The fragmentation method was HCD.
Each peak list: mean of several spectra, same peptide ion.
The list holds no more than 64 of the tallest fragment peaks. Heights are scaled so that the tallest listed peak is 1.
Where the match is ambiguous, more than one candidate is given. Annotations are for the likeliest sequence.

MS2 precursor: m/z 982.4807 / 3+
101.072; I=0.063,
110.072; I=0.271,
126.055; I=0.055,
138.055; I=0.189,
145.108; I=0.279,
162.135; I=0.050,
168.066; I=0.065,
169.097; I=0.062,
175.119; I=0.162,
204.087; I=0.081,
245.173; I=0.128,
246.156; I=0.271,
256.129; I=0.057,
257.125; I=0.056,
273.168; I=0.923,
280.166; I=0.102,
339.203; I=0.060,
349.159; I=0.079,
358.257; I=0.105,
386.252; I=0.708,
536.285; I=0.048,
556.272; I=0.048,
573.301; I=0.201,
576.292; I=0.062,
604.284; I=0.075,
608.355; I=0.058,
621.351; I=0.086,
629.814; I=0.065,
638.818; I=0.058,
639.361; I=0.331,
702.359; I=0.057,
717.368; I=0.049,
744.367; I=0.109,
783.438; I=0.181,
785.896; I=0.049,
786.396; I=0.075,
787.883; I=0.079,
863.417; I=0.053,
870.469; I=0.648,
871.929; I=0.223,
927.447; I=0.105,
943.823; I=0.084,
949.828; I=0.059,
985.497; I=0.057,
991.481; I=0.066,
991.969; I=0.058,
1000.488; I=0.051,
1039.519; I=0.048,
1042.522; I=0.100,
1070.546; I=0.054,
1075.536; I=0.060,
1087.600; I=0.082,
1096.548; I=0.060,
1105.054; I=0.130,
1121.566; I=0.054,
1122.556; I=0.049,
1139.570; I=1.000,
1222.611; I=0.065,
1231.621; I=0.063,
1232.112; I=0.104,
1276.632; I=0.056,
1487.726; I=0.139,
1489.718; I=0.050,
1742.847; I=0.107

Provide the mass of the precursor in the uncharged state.
It comes to 2944.420 Da, via (m/z − 1.00728) × 3.

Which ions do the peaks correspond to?
1139.570 is y11, 273.168 is b1, 386.252 is b2, 870.469 is y8, 639.361 is b5-H3PO4, 145.108 is cleaved tag, 246.156 is y2, 110.072 is Imm-H, 871.929 is y17++, 573.301 is y5, 783.438 is y7, 175.119 is y1, 1487.726 is y14, 1105.054 is y21++, 245.173 is a1, 744.367 is y14++, 1742.847 is y17, 358.257 is a2, 927.447 is y18-NH3++, 1042.522 is y10, 349.159 is internal PNH, 787.883 is y15++, 604.284 is internal PASPNH, 991.481 is y19-NH3++, 629.814 is y12-H2O++, 101.072 is Imm-Q, 169.097 is internal PA, 1096.548 is y21-NH3++, 339.203 is internal PLQ, 1075.536 is b8, 949.828 is prec-H3PO4+++, 638.818 is y12++, 991.969 is y19-NH3++ isotope, 256.129 is internal PAS, 985.497 is y9, 1276.632 is y12, 257.125 is internal QQ, 1121.566 is y11-H2O, 863.417 is y17-NH3++, 1122.556 is y11-H2O isotope, 556.272 is y5-NH3

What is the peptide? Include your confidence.
- [+144.1021]-QIPSS[+79.9663]PLQQPASPNHPGDSPLPTEAR (90%)
- [+144.1021]-QIPS[+79.9663]SPLQQPASPNHPGDSPLPTEAR (10%)

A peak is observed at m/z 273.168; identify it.
m/z 273.168 represents b1, namely the first residue (Q), charge 1+.

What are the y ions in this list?
y1, y2, y5, y7, y8, y9, y10, y11, y12, y14, y15, y17 and y21.